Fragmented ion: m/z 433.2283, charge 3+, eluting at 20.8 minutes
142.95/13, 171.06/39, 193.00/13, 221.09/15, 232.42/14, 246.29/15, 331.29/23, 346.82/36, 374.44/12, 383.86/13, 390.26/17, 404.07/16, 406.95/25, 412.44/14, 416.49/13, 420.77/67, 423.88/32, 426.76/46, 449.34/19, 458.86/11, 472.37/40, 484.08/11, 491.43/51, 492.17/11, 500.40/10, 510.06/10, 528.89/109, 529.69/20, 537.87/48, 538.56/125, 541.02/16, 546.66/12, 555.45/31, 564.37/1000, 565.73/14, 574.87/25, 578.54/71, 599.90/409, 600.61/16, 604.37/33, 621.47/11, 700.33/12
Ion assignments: {"171.06": "b2", "331.29": "y3", "472.37": "y8++", "491.43": "y4", "528.89": "y9++", "555.45": "y10-H2O++", "564.37": "y10++", "578.54": "y5", "599.90": "y11++"}
Candidate sequences:
- VAAIHDISC(cam)VGR, 0.99
Calculated monoisotopic mass: 1296.6609 Da
Precursor mass error: +1.7 ppm
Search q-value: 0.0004
Neutral mass: 1296.663 Da

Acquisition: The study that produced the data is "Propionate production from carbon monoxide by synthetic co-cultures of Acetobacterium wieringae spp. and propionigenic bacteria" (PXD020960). The study's record names Acetobacterium wieringae and Anaerotignum neopropionicum DSM 3847. Sample conditions: strain: Acetobacterium wieringae strain JM + Anaerotignum neopropionicum DSM 3847; material: cell pellet; treatment: carbon monoxide with 20 mM acetate; medium: basal medium with 1 mM formate, 0.1 g/L yeast extract, 20 mM acetate, CO/N2/CO2 (50:30:20) headspace; time: day 15; extract: SDS lysate, in-gel trypsin digest; fraction: gel slice 2. Proteins were digested with trypsin. Acquisition: CID on LTQ Orbitrap. Fragment m/z values are accurate only to about 0.5.